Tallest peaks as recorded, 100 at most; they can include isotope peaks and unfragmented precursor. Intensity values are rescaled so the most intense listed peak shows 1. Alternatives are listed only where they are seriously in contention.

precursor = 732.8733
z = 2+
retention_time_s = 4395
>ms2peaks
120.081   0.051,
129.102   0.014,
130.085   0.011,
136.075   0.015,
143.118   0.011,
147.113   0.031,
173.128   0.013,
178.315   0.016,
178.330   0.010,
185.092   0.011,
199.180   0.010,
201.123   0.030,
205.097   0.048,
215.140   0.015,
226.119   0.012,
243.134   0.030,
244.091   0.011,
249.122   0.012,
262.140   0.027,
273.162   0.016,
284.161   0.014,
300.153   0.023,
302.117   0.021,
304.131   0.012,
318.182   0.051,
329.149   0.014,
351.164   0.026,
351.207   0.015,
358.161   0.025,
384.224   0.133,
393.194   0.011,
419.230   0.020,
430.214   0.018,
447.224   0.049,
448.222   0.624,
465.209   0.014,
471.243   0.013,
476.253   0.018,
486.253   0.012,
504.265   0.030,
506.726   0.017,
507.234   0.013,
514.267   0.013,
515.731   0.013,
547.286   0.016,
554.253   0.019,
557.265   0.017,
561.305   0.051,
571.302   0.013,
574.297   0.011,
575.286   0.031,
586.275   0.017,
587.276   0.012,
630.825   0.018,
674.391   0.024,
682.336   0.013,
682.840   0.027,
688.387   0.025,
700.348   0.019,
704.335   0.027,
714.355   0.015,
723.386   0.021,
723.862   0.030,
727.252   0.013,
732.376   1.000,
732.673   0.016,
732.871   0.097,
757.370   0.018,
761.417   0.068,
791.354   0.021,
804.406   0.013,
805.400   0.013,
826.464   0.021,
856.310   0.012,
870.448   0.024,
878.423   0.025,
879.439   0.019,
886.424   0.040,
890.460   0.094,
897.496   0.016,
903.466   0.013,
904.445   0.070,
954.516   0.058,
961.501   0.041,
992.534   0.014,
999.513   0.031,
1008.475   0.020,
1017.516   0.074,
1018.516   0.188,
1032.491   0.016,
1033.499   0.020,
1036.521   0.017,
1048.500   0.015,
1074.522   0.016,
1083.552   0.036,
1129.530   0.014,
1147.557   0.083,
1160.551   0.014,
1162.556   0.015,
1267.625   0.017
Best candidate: FGLEGAESLIPGM(ox)K (99%)
PTMs: oxidation on M13; Chemical formula: C65H105N15O21S; Calculated mass: 1463.7330 Da; Matched intensity: 53%; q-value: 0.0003; Observed mass: 1463.732 Da; Residues whose order the peaks leave open: F1-G2, G12-M13
Marked peaks: {"120.081": "immonium F", "129.102": "y(1)-H2O", "130.085": "y(1)-NH3", "147.113": "y(1)", "173.128": "internal-SL-CO", "201.123": "internal-SL", "205.097": "b(2)", "215.140": "internal-LE-CO", "243.134": "internal-LE", "300.153": "internal-GLE", "302.117": "internal-PGM(ox)", "318.182": "b(3)", "351.164": "y(3)", "384.224": "y(4)-CH4SO", "419.230": "a(4)", "430.214": "y(4)-H2O", "447.224": "b(4)", "448.222": "y(4)", "547.286": "a(6)", "557.265": "b(6)-H2O", "561.305": "y(5)", "574.297": "y(11)²⁺", "575.286": "b(6)", "630.825": "y(12)²⁺", "674.391": "y(6)", "704.335": "b(7)", "723.862": "parent-H2O²⁺", "732.871": "parent²⁺", "761.417": "y(7)", "791.354": "b(8)", "826.464": "y(8)-CH4SO", "886.424": "b(9)-H2O", "890.460": "y(8)", "897.496": "y(9)-CH4SO", "904.445": "b(9)", "961.501": "y(9)", "999.513": "b(10)-H2O", "1017.516": "b(10)", "1018.516": "y(10)", "1147.557": "y(11)"}

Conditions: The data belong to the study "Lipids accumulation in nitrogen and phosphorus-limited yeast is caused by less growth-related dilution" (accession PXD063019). Species in the dataset: Yarrowia lipolytica and Rhodotorula toruloides. The sample was digested using trypsin. Tandem mass spectra were obtained by HCD.